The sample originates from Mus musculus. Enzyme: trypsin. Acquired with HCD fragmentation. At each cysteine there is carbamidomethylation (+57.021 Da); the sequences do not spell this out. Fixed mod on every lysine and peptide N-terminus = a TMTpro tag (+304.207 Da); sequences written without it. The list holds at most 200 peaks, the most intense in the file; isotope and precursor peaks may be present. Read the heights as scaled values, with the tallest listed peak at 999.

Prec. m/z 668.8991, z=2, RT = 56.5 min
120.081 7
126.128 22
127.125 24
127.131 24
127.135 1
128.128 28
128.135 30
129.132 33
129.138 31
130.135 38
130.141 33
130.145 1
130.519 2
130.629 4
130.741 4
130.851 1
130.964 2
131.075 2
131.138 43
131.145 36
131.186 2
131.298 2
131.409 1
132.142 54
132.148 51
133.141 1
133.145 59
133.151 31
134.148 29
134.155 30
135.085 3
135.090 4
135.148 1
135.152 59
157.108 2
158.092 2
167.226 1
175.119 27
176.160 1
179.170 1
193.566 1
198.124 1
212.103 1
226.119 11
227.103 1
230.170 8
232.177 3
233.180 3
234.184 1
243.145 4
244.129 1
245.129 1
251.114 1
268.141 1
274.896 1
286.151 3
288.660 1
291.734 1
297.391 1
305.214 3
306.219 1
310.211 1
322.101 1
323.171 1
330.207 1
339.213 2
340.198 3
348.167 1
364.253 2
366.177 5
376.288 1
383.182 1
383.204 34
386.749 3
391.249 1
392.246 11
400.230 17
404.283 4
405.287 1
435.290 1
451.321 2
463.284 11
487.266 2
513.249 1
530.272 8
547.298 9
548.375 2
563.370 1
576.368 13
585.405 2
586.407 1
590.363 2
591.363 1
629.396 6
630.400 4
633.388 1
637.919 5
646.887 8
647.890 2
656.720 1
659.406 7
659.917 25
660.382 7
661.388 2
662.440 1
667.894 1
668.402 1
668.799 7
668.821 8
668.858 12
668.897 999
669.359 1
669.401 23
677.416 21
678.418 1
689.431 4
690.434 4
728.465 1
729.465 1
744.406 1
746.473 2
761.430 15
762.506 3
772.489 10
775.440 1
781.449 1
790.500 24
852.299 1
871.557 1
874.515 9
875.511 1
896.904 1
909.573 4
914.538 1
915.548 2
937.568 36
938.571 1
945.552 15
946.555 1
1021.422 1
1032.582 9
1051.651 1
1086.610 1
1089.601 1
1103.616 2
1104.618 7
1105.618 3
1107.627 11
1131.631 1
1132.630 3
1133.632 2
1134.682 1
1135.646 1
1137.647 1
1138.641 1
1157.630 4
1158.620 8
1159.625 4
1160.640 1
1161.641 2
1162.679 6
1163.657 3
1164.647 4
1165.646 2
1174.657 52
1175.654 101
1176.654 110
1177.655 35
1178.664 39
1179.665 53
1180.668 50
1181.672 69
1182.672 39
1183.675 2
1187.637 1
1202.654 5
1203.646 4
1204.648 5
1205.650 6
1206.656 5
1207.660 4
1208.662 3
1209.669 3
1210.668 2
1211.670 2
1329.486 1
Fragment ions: precursor++ at 668.897 | tag reporter at 135.152 | tag reporter at 133.145 | tag reporter at 132.142 | tag reporter at 132.148 | tag reporter at 131.138 | tag reporter at 130.135 | tag reporter at 131.145 | b6 at 937.568 | y3-NH3 at 383.204 | tag reporter at 130.141 | tag reporter at 129.132 | tag reporter at 129.138 | tag reporter at 133.151 | tag reporter at 134.155 | tag reporter at 128.135 | tag reporter at 134.148 | tag reporter at 128.128 | y1 at 175.119 | tag reporter at 127.125 | b5 at 790.500 | tag reporter at 127.131 | precursor++ isotope at 669.401 | tag reporter at 126.128 | b4 at 677.416 | y3 at 400.230 | y6 at 761.430 | y8 at 945.552 | b3 at 576.368 | b1 at 392.246 | b2 at 463.284 | b5-H2O at 772.489 | y7 at 874.515 | y4 at 547.298 | y4-NH3 at 530.272 | imm(F) at 120.081 | y5 at 660.382 | b4-H2O at 659.406 | b8 at 1162.679 | a6 at 909.573 | y2-NH3 at 286.151 | tag ion at 305.214 | a5 at 762.506 | y1-H2O at 157.108 | a3 at 548.375 | y1-NH3 at 158.092 | a1 at 364.253 | y5 isotope at 661.388 | a2 at 435.290 | y6-NH3 at 744.406 | a8 at 1134.682 | y8 isotope at 946.555 | tag reporter at 127.135 | b6 isotope at 938.571 | tag reporter at 130.145 | tag ion isotope at 306.219 | tag reporter at 133.141 | y7 isotope at 875.511 | tag reporter at 135.148 | b4 isotope at 678.418
Putative peptide: SAITIFPQR
Match confidence: confident
Formula: C55[13C]7H102N14[15N]2O16
Bond coverage: 7 of 8
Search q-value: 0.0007
Measured neutral mass: 1335.784 Da
Stretches of unproven order: P7-Q8